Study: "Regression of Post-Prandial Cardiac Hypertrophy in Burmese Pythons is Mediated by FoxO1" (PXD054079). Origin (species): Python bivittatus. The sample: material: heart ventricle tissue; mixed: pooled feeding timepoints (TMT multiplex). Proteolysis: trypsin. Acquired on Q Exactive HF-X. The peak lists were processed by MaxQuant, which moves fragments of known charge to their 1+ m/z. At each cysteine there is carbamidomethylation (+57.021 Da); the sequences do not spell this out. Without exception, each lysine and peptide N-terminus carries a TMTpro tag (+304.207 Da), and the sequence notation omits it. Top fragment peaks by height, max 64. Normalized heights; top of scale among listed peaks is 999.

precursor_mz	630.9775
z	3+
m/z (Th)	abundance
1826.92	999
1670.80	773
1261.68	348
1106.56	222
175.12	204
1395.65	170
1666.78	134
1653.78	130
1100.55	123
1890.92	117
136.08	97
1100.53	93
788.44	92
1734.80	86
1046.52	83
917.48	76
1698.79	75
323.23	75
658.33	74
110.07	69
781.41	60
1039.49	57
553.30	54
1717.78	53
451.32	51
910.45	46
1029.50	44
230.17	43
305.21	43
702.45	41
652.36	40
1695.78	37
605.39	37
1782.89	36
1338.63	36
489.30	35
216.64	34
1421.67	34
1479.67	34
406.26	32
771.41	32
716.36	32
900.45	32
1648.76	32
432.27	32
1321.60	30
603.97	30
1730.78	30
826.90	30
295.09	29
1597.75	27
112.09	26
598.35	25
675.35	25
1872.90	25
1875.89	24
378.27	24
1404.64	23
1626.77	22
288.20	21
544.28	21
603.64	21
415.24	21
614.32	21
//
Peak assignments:
- imm R-NH3, 112.09
- imm Y, 136.08
- y1, 175.12
- y3 2+, 216.64
- whole tag, 305.21
- a1, 378.27
- b1, 406.26
- y3-NH3, 415.24
- y3, 432.27
- b2-CH4SO, 489.30
- y4-NH3, 544.28
- b2, 553.30
- b3-CH4SO, 652.36
- y5-NH3, 658.33
- y5, 675.35
- b3, 716.36
- y6-NH3, 771.41
- b4-CH4SO, 781.41
- y6, 788.44
- y7-NH3, 900.45
- b5-CH4SO, 910.45
- y7, 917.48
- y8-NH3, 1029.50
- b6-CH4SO, 1039.49
- y8, 1046.52
- y10-NH3, 1321.60
- y10, 1338.63
- y11-CH4SO, 1421.67
- b11-H2O, 1698.79
- precursor, 1890.92
Proposed peptides: {"TM(ox)YEEEINETRR": "high, 99%"}
Modified residues: oxidation on M2
Theoretical neutral mass: 1889.9114 Da
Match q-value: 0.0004
Source protein: Lamin-B1 (LMNB1, A0A9F5IP76)
Species: Python bivittatus
Neutral mass: 1889.911 Da
Order not fixed by the main ion series: N8-E9, T10-R11